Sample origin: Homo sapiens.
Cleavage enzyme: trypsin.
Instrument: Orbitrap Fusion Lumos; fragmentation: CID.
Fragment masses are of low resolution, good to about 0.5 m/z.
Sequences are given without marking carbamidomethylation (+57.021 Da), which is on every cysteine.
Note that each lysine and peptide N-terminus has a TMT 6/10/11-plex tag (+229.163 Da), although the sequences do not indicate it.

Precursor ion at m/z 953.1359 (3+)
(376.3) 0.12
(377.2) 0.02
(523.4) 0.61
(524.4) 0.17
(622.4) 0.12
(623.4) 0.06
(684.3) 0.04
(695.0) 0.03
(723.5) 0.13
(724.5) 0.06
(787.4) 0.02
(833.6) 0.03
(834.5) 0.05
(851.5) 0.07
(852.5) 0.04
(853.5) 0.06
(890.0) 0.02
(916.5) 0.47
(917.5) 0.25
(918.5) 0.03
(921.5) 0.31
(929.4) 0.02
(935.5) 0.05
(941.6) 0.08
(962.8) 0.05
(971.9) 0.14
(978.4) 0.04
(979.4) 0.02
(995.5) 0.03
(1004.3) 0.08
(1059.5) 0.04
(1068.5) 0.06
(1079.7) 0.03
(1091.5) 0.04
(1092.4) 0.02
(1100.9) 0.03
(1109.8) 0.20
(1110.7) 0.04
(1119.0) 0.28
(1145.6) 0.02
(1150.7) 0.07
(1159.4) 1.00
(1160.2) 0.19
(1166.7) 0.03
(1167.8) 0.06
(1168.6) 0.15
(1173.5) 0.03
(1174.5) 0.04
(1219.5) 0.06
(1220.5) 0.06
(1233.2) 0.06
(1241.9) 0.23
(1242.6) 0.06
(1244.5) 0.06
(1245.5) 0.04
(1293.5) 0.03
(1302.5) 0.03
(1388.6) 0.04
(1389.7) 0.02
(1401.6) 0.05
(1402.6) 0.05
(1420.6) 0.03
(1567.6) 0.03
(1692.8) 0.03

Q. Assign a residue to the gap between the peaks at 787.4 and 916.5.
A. The observed gap, 129.1, agrees with the residue mass of glutamate (E), 129.0.

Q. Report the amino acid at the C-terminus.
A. It is lysine (K).

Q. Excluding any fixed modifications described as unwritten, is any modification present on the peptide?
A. No, none to report.

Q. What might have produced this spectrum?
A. VEQNSEPCAGSSSESDLQTVFK [99%]

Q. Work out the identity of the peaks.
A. 376.3 is y1 | 377.2 is y1 isotope | 523.4 is y2 | 524.4 is y2 isotope | 622.4 is y3 | 623.4 is y3 isotope | 695.0 is b11++ | 723.5 is y4 | 724.5 is y4 isotope | 787.4 is b5 | 833.6 is y5-H2O | 851.5 is y5 | 852.5 is y5 isotope | 890.0 is b15++ | 916.5 is b6 | 917.5 is b6 isotope | 971.9 is y16++ | 1109.8 is b19-H2O++ | 1119.0 is b19++ | 1159.4 is b20-H2O++ | 1166.7 is y8 | 1173.5 is b8 | 1241.9 is b21++ | 1244.5 is b9 | 1245.5 is b9 isotope | 1388.6 is b11 | 1389.7 is b11 isotope

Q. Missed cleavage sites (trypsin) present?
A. No missed cleavages.

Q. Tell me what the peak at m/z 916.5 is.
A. Peak m/z 916.5 -> b6: the first 6 residues (VEQNSE), charge 1+.

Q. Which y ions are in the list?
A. y1, y2, y3, y4, y5, y8 and y16.